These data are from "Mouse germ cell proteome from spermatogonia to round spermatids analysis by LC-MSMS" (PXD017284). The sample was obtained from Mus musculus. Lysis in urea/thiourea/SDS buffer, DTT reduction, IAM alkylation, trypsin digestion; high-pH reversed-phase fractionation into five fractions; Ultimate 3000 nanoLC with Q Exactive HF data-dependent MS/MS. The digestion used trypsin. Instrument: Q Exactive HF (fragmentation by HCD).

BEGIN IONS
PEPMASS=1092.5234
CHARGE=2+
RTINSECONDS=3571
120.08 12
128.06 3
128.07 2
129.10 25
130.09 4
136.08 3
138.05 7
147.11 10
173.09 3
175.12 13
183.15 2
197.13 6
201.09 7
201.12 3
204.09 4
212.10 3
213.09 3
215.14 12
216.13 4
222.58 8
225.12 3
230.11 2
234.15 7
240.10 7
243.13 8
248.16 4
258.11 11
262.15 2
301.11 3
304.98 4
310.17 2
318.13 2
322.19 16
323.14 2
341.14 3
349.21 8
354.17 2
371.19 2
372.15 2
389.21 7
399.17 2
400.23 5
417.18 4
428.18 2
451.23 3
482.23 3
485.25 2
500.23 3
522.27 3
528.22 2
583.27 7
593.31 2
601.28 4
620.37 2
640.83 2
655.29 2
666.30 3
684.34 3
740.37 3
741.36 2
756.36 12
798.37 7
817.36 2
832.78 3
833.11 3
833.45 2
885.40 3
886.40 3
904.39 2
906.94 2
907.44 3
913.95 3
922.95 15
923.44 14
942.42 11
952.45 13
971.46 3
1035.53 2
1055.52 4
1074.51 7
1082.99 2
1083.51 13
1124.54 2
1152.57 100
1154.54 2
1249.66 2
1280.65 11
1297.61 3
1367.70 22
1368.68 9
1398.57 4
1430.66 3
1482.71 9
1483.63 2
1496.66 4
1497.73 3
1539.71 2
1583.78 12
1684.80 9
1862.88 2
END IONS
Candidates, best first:
- ELEQTTDSKPLGESFAEFR - 99%
PTMs: none
Chemical formula: C95H146N24O35
Calculated monoisotopic mass: 2183.0382 Da
Intensity explained: 60%
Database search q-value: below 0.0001
Species: Mus musculus
Stretches of unproven order: E1-L2, S14-F15
Peak labels: 120.08: imm. F, 173.09: int(AE-CO), 175.12: y1, 201.09: int(AE), 212.10: int(QT-H2O), 215.14: a2, 216.13: int(SK), 225.12: b2-H2O, 230.11: int(QT), 240.10: int(EQ-H2O), 243.13: b2, 258.11: int(EQ), 318.13: int(TTD), 322.19: y2, 354.17: b3-H2O, 371.19: int(LEQ), 451.23: y3, 482.23: b4-H2O, 500.23: b4, 522.27: y4, 583.27: b5-H2O, 601.28: b5, 640.83: y11²⁺, 684.34: y12²⁺, 756.36: y6, 817.36: b7, 885.40: y7, 886.40: y7 isotope, 904.39: b8, 906.94: y16²⁺, 907.44: y16²⁺ isotope, 923.44: b17-NH3²⁺, 942.42: y8, 971.46: y17²⁺, 1055.52: y9, 1083.51: p-H2O²⁺, 1152.57: y10, 1280.65: y11, 1367.70: y12, 1482.71: y13, 1497.73: b14-H2O, 1583.78: y14, 1684.80: y15, 1862.88: b17